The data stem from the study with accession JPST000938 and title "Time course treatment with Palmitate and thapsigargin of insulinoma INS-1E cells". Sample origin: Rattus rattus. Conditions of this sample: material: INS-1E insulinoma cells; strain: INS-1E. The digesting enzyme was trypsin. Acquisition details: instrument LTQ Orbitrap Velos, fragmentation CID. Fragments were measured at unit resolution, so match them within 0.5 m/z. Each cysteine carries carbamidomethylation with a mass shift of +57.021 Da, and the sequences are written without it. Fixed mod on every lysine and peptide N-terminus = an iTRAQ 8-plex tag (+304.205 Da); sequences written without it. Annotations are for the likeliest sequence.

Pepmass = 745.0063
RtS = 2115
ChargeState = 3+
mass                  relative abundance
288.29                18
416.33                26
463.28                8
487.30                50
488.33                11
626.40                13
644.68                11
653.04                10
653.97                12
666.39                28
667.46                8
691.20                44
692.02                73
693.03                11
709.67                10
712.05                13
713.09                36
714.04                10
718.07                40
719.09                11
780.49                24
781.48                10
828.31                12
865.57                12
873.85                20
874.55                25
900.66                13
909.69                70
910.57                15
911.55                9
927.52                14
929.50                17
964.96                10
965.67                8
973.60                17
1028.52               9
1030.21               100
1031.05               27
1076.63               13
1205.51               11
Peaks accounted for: 288.29 (y2), 416.33 (y3), 487.30 (y4), 927.52 (y7), 1028.52 (y8), 653.04 (y10^2), 463.28 (b2), 626.40 (b3), 828.31 (b5), 929.50 (b6), 1076.63 (b7), 1205.51 (b8), 653.97 (b9^2), 873.85 (b12^2), 909.69 (b13^2), 973.60 (b14^2), 1030.21 (b15^2), 900.66 (b13-18^2), 488.33 (y4 13C)
Best match: SAYDSTM[+15.9949]ETM[+31.9898]NYAQIR, fairly high
Modified residues: oxidation on M7 and dioxidation on M10
Molecular formula: C85[13C]7H145N24[15N]O35S2
Precursor mass error: -0.5 ppm
Intensity explained: 50%
Residues the ladder does not order: S1-A2, D4-S5, M10-Y12